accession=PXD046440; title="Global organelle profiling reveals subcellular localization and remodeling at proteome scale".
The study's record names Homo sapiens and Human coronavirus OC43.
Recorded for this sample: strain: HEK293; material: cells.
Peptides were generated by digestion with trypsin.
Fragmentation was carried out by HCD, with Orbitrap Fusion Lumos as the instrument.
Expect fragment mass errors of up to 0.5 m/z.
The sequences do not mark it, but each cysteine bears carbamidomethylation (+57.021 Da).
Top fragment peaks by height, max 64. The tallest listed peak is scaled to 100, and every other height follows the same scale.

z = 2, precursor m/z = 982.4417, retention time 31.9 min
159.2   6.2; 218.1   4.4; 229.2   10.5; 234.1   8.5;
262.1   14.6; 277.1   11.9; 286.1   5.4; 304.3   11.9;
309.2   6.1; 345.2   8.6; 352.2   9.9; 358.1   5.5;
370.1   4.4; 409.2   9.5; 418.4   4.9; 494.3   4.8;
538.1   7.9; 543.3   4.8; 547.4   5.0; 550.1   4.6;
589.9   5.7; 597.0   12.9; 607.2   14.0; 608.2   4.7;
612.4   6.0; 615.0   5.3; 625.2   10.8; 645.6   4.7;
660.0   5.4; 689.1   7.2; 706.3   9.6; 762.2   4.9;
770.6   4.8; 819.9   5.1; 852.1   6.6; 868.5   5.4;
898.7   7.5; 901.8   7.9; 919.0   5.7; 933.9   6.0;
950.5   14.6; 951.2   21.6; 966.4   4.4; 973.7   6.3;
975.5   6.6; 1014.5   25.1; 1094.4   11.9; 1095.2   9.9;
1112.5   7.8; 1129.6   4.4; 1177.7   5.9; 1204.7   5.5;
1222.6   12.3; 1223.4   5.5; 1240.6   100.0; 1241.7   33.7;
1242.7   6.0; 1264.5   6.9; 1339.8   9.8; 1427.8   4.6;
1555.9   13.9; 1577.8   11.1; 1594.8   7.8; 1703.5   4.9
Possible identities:
1. NFM[Oxidation]ESVPEPRPSEWDK (90%)
Mods: oxidation on M3 | Molecular formula: C86H126N22O29S | Calculated mass: 1962.8782 Da | Error: -4.7 ppm | Share of listed intensity explained: 47% | Bond coverage: 5 of 15 | Organism: Homo sapiens | Precursor neutral mass: 1962.869 Da | Stretches of unproven order: N1-M3, P7-E8, P9-K16
Fragment matches: imm W (159.2), a2 (234.1), y2 or b2 (262.1), b3 (409.2), b4 (538.1), b5-H2O (607.2), b5 (625.2), b6-H2O (706.3), b8 (950.5), precursor-H2O^2 (973.7), y8 (1014.5), y10-H2O (1222.6), y10 (1240.6), y10 isotope (1241.7), y11 (1339.8), y13 (1555.9)